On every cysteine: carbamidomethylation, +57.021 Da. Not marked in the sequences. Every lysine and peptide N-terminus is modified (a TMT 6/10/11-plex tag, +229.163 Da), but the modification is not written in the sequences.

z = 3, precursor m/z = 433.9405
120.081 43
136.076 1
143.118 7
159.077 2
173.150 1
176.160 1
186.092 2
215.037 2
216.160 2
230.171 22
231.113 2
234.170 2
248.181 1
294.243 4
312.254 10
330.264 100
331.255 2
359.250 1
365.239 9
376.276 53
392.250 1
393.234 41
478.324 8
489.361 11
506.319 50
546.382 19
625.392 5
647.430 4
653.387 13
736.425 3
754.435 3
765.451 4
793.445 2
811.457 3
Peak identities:
120.081: imm. F
136.076: imm. Y
159.077: internal TG
230.171: intact tag
359.250: y1-NH3
365.239: a1
376.276: y1
393.234: b1
478.324: a2
489.361: y2
506.319: b2
546.382: y3
625.392: a3
647.430: y4
653.387: b3
736.425: b4-H2O
754.435: b4
793.445: b5-H2O
811.457: b5
Candidates: {"YLFTGLK": 0.99}
Mods: only the fixed ones
Chemical formula: C58[13C]8H104N10[15N]2O14
Theoretical neutral mass: 1298.8004 Da
Intensity explained: 67%
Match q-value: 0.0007
Protein: Ubiquitin carboxyl-terminal hydrolase 14 (USP14, P54578)
Taxon: Homo sapiens
Observed mass: 1298.800 Da

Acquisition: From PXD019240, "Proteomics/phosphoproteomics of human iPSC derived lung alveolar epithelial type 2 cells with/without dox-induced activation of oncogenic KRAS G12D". The analysed material came from Homo sapiens. Recorded for this sample: strain: iPSC line with NKX2-1 GFP and SFTPC tdTomato reporters; material: iPSC-derived alveolar epithelial type 2 cells; genotype: doxycycline-inducible KRAS G12D in AAVS1; extract: whole proteome; tmt mix: doxycycline vs vehicle. The digestion used trypsin. What were the spectra measured on? Q Exactive HF-X. Note that fragments of known charge are reported as if singly charged.